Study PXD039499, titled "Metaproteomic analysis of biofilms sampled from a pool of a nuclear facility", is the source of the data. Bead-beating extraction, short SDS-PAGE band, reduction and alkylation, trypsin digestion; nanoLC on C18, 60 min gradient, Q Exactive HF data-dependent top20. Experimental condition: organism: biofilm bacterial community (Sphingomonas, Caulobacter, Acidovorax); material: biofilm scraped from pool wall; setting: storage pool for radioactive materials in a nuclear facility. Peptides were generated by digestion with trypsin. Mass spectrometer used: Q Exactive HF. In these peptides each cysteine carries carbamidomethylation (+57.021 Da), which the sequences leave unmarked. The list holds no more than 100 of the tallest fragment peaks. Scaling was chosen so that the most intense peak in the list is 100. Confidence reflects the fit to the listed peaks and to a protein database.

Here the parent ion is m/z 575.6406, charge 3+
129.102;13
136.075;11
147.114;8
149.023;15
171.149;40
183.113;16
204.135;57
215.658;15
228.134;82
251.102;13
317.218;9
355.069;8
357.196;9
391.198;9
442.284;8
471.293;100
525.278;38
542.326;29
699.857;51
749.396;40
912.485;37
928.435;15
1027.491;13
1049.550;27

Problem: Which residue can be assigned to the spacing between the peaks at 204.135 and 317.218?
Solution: The spacing comes out at 113.083. That corresponds to leucine or isoleucine (L/I), residue mass 113.084.

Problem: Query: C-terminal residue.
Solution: Lysine (K)

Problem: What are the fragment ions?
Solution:
129.102  y1-H2O
136.075  imm(Y)
147.114  y1
204.135  y2
228.134  b3
251.102  internal SY
317.218  y3
471.293  y5
525.278  y10^2+
542.326  y6
699.857  y13^2+
749.396  y14^2+
912.485  y9
1049.550  y10

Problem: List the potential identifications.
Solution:
1. GAVVSYVHNQQAPGLGK [very strong]